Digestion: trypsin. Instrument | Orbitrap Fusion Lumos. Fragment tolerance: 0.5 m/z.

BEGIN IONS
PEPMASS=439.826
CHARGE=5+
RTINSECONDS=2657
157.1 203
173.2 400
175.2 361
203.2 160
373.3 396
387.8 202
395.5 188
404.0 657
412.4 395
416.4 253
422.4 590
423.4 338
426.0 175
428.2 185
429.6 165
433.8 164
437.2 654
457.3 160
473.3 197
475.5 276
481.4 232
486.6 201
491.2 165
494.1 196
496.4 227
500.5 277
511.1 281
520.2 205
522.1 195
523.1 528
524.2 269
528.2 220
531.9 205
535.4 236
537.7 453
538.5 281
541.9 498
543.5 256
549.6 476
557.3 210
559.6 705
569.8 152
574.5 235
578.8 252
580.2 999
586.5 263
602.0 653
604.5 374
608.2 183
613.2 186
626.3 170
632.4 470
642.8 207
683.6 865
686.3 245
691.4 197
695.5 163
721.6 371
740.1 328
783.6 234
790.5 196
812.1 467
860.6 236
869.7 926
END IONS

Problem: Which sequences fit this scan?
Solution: TTVGVDGSLYKMHPQYSRR - very strong

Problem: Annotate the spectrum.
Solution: 175.2 -> y1+, 602.0 -> y9++, 683.6 -> y10++, 740.1 -> y11++, 783.6 -> y12++, 812.1 -> y13++, 541.9 -> y13+++, 869.7 -> y14++, 580.2 -> y14+++, 632.4 -> y16+++, 203.2 -> b2+, 695.5 -> b13++, 157.1 -> y1-H2O+, 691.4 -> y5-H2O+

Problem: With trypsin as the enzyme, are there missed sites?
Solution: 2 missed: after K11 and R18.

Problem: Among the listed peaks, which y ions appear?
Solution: y1, y9, y10, y11, y12, y13, y14 and y16.

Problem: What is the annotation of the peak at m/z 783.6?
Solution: It is y12++ at m/z 783.6: the last 12 residues (SLYKMHPQYSRR), charge 2+.